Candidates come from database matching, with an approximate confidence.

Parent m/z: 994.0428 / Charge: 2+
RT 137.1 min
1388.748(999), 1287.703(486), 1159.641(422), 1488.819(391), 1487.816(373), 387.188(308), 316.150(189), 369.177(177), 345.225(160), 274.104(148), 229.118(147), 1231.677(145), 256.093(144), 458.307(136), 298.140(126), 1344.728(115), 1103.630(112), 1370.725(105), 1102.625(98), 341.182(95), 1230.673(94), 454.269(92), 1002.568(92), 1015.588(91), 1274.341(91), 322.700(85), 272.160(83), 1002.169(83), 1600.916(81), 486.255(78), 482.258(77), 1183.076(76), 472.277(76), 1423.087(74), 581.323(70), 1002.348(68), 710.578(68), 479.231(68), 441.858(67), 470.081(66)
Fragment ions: 345.225 is y3, 458.307 is y4, 1015.588 is y9, 1102.625 is y10, 1159.641 is y11, 1230.673 is y12, 1287.703 is y13, 1388.748 is y14, 1487.816 is y15, 1600.916 is y16, 229.118 is b2, 316.150 is b3, 387.188 is b4, 298.140 is b3-H2O, 369.177 is b4-H2O, 482.258 is b5-H2O, 256.093 is internal-DSA-H2O, 272.160 is internal-SAL, 274.104 is internal-DSA, 1103.630 is y10 13C, 1488.819 is y15 13C
ID: LDSALVTGAGSNQTTLLGLR [confident, 99%]
Mods: none | Chemical formula: C84H147N25O30 | Intensity explained: 75% | Bonds covered: 12 of 19 | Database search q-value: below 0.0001 | Source protein: DNA-dependent ATPase, SNF2 family protein (CT0906, Q8KDY8) | Protein positions: 714-733 | Protein's organism: Chlorobaculum tepidum | Neutral mass: 1986.071 Da

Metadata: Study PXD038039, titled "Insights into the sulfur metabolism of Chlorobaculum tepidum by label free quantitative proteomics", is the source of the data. Sample organism: Chlorobaculum tepidum TLS. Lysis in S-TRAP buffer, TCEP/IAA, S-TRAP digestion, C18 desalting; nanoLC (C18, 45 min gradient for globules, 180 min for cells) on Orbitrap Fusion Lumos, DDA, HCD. Sample details: material: whole cell lysate; time: 20 hours post incubation. Protease used: trypsin. Fragment ions were generated by HCD.